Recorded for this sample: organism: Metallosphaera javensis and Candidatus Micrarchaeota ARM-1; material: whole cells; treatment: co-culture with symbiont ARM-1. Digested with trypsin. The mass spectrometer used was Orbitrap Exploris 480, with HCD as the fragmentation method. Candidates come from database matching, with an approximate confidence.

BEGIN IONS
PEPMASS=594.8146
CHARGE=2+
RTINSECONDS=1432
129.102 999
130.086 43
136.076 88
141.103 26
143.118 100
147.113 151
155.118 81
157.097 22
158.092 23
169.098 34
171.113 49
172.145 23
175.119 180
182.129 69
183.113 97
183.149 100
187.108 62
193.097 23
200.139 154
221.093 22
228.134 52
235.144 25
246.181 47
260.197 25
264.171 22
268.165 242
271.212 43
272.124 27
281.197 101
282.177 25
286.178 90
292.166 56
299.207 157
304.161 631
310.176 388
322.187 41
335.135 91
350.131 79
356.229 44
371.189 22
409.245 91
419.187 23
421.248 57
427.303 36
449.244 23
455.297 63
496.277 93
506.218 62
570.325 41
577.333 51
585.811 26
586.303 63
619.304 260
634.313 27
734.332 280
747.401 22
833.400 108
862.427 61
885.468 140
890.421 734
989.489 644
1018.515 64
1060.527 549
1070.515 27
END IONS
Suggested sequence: KAVGVDLSDER 0.99
Monoisotopic mass: 1187.6146 Da
Backbone bonds with an ion: 10 of 10
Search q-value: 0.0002
Order taken from the database: none
Marked peaks: 129.102: int VG-CO, 143.118: int AV-CO, 157.097: int VG, 158.092: y_1-NH3, 171.113: int AV, 172.145: a_2, 175.119: y_1, 182.129: b_2-H2O, 183.113: b_2-NH3, 200.139: b_2, 228.134: int AVG, 271.212: a_3, 272.124: int GVD, 281.197: b_3-H2O, 299.207: b_3, 304.161: y_2, 356.229: b_4, 419.187: y_3, 427.303: a_5, 455.297: b_5, 506.218: y_4, 570.325: b_6, 585.811: precursor-H2O^2, 586.303: precursor-NH3^2, 619.304: y_5, 734.332: y_6, 833.400: y_7, 885.468: b_9, 890.421: y_8, 989.489: y_9, 1060.527: y_10